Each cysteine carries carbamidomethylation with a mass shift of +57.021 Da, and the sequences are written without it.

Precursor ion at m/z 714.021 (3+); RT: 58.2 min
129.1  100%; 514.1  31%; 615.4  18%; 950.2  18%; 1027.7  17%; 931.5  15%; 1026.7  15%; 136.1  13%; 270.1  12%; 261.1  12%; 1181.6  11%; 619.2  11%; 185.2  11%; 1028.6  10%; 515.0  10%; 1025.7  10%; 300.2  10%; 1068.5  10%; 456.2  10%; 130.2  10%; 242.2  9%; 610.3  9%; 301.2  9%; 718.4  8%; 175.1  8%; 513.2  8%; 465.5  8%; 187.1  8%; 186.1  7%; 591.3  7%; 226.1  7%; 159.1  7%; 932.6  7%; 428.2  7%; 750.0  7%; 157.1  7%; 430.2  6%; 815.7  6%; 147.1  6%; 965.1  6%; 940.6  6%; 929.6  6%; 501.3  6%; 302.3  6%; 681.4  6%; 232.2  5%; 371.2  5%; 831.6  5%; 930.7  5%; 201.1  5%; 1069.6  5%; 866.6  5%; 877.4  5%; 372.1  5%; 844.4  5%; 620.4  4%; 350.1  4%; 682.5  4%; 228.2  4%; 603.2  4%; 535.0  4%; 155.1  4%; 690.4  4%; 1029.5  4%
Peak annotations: 147.1: y1 +K; 261.1: y2 +N; 610.3: y5 +GYE; 681.4: y6 +A; 844.4: y7 +Y; 1068.5: y9 +HS; 535.0: y9++; 1181.6: y10 +I; 591.3: y10++; 950.2: y16++; 242.2: b2 +LK; 940.6: b16++; 129.1: y1-H2O; 136.1: immonium Y; 159.1: immonium W; 1069.6: y9 iso1
Candidate sequences:
1) LKPGDWYVIHSYAGYENK 99%
Chemical formula: C101H142N24O28; Intensity explained: 37%; Bond coverage: 8 of 17; Precursor neutral mass: 2139.041 Da; Order not fixed by the main ion series: L1-K2, P3-V8, H10-S11, G14-E16

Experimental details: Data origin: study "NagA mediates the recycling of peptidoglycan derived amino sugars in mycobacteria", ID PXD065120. The sample analysed here came from Mycolicibacterium smegmatis. Sample conditions: material: whole cells; medium: Middlebrook 7H9; time: mid-exponential phase (OD600 0.8); genotype: wild type. The enzyme used for digestion was trypsin. Instrument of acquisition: Orbitrap Fusion. Fragment masses are of low resolution, good to about 0.5 m/z.